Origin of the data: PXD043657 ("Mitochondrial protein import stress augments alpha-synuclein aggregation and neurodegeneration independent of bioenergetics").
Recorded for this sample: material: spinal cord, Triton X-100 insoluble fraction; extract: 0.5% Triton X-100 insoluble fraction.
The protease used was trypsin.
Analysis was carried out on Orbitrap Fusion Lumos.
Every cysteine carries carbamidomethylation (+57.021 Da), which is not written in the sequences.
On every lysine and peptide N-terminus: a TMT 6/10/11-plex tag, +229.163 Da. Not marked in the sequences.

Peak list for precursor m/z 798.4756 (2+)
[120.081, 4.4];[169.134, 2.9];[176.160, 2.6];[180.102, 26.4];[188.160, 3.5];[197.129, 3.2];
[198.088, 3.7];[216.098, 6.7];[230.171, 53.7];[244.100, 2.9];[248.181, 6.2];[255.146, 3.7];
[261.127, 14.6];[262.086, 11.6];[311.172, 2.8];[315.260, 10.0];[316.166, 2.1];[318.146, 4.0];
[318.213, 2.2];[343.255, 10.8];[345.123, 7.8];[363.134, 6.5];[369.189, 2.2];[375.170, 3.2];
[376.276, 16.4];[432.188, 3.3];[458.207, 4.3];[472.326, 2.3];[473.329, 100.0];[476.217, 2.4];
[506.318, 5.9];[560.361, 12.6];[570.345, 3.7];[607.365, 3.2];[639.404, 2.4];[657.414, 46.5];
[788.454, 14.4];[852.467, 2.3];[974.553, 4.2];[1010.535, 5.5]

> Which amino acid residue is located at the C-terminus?
Lysine (K)

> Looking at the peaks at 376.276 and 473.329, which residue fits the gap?
The spacing comes out at 97.053. That corresponds to proline (P), residue mass 97.053.

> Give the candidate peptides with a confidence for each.
1. IYTSGTTGLPK	0.95

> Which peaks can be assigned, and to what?
* 376.276 = y1+
* 473.329 = y2+
* 343.255 = b1+
* 506.318 = b2+
* 607.365 = b3+
* 852.467 = b6+
* 1010.535 = b8+
* 315.260 = a1+
* 230.171 = tag ion

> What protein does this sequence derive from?
Long-chain fatty acid transport protein 1 (Slc27a1, Q60714), residues 247 to 257 (not unique: other genes encoding it, 3).

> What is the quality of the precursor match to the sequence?
The m/z should be 798.4741 in theory, so the error is +1.9 ppm.

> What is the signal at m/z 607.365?
The ion observed at m/z 607.365 is b3+. It represents the first 3 residues (IYT), charge 1+.